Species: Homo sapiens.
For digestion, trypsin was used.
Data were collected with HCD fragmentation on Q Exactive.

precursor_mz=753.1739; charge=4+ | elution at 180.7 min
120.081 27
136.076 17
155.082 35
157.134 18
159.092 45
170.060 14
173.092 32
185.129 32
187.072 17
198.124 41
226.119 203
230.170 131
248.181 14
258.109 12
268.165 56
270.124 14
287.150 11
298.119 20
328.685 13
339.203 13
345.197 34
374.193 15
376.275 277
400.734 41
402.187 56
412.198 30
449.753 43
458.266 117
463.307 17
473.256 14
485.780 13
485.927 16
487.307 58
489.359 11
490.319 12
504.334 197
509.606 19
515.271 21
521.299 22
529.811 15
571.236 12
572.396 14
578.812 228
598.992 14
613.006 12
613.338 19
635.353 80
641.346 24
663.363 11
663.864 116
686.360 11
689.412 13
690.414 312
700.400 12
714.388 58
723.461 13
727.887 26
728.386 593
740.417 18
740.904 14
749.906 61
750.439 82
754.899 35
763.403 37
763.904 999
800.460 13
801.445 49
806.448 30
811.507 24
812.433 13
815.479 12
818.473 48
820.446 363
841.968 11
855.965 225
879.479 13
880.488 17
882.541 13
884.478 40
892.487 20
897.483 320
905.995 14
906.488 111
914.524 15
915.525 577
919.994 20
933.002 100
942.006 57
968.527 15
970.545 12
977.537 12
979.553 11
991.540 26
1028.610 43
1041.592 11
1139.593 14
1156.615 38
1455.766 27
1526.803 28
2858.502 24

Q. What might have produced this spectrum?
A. [TMT6plex]-DVQREIADLGEALATAVIPQWQK[TMT6plex] (prob. 0.98)

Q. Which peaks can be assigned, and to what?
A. 376.275 -> y1, 504.334 -> y2, 690.414 -> y3, 818.473 -> y4, 915.525 -> y5, 458.266 -> y5^2+, 1028.610 -> y6, 345.197 -> b1, 970.545 -> b6, 485.780 -> b6^2+, 1041.592 -> b7, 521.299 -> b7^2+, 1156.615 -> b8, 578.812 -> b8^2+, 635.353 -> b9^2+, 663.864 -> b10^2+, 1455.766 -> b11, 728.386 -> b11^2+, 1526.803 -> b12, 763.904 -> b12^2+, 820.446 -> b13^2+, 855.965 -> b14^2+, 906.488 -> b15^2+, 942.006 -> b16^2+, 991.540 -> b17^2+, 487.307 -> y2-NH3, 800.460 -> y4-H2O, 801.445 -> y4-NH3, 449.753 -> y5-NH3^2+, 1139.593 -> b8-NH3, 754.899 -> b12-H2O^2+, 897.483 -> b15-H2O^2+, 933.002 -> b16-H2O^2+, 155.082 -> internal AT-H2O, 157.134 -> internal IA-CO, 173.092 -> internal AT, 185.129 -> internal IA, 187.072 -> internal AD, 198.124 -> internal PQ-CO, 226.119 -> internal PQ, 258.109 -> internal GEA, 339.203 -> internal IPQ, 412.198 -> internal PQW, 159.092 -> W immonium, 230.170 -> cleaved tag

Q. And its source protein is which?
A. Alanine--tRNA ligase, cytoplasmic (AARS1, P49588), residues 790 to 812.

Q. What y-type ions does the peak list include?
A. y1, y2, y3, y4, y5 and y6.

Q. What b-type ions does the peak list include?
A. b1, b6, b7, b8, b9, b10, b11, b12, b13, b14, b15, b16 and b17.

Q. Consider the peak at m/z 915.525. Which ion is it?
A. The peak at m/z 915.525 is assigned to y5, which represents the last 5 residues (PQWQK), charge 1+.